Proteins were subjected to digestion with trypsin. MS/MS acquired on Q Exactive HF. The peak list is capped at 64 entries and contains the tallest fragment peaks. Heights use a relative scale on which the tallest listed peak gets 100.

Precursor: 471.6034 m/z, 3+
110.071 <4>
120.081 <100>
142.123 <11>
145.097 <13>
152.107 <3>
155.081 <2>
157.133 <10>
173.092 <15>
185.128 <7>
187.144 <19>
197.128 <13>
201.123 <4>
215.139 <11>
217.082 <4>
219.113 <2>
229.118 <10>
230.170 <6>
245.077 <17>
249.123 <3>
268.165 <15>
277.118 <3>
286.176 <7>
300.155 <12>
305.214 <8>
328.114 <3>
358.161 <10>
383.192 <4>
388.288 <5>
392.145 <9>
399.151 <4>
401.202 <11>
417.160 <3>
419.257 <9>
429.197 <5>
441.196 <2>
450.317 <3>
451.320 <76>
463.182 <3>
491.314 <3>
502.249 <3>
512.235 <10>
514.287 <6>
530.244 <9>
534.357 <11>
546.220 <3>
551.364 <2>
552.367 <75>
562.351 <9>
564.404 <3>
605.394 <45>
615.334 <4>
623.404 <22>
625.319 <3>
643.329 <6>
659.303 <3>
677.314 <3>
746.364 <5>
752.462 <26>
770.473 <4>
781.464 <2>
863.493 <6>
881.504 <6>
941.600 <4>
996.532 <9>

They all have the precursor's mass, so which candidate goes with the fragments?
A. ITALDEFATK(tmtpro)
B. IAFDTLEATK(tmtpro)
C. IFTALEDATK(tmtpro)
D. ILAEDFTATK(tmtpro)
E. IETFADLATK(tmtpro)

A

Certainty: 98%
Marked peaks:
451.320: y1
552.367: y2
623.404: y3
770.473: y4
215.139: b2
286.176: b3
514.287: b5
643.329: b6
534.357: y2-H2O
605.394: y3-H2O
752.462: y4-H2O
881.504: y5-H2O
996.532: y6-H2O
197.128: b2-H2O
268.165: b3-H2O
625.319: b6-H2O
187.144: a2
615.334: a6
145.097: internal-TA-CO
155.081: internal-TA-H2O
157.133: internal-AL-CO
173.092: internal-TA
185.128: internal-AL
201.123: internal-LD-CO
217.082: internal-DE-CO
219.113: internal-FA
229.118: internal-LD
245.077: internal-DE
249.123: internal-EF-CO
277.118: internal-EF
300.155: internal-ALD
358.161: internal-LDE
392.145: internal-DEF
401.202: internal-TALD
429.197: internal-ALDE
463.182: internal-DEFA
120.081: Imm-F
305.214: intact tag